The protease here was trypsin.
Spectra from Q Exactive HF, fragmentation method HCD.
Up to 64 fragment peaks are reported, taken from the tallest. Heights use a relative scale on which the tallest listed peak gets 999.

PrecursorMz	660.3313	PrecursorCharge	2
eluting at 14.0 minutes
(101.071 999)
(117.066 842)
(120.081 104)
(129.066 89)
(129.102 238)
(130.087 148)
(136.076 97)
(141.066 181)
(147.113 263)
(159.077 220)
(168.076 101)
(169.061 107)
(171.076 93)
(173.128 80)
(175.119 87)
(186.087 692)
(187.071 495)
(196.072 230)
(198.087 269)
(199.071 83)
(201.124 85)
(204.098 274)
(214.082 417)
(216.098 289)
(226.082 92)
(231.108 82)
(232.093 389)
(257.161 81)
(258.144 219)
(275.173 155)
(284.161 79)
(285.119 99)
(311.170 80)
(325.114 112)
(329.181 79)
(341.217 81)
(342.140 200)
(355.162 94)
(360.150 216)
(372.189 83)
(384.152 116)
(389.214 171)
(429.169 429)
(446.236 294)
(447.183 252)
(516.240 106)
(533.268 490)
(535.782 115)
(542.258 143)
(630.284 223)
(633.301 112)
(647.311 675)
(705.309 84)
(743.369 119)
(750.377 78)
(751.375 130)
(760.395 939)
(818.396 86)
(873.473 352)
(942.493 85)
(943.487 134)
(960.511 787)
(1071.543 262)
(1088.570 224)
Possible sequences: {"(+57.02)-SSQSLLNSGNQK": "75%"}
Matched peaks: 101.071 is immonium Q, 760.395 is y7, 117.066 is a1, 960.511 is y9, 647.311 is y6, 533.268 is y5, 429.169 is b4-H2O, 214.082 is b2-H2O, 232.093 is b2, 873.473 is y8, 446.236 is y4, 216.098 is int SQ, 204.098 is a2, 198.087 is int SQ-H2O, 147.113 is y1, 1071.543 is y10-NH3, 447.183 is b4, 129.102 is y1-H2O, 1088.570 is y10, 630.284 is y6-NH3, 258.144 is y2-NH3, 360.150 is b3, 342.140 is b3-H2O, 389.214 is y3, 275.173 is y2, 130.087 is y1-NH3, 542.258 is b5-H2O, 943.487 is y9-NH3, 743.369 is y7-NH3, 535.782 is y10-H2O++, 516.240 is y5-NH3, 201.124 is int SL, 942.493 is y9-H2O, 372.189 is y3-NH3, 257.161 is y2-H2O, 341.217 is int LLN, 311.170 is int QSL-H2O, 173.128 is int SL-CO, 329.181 is int QSL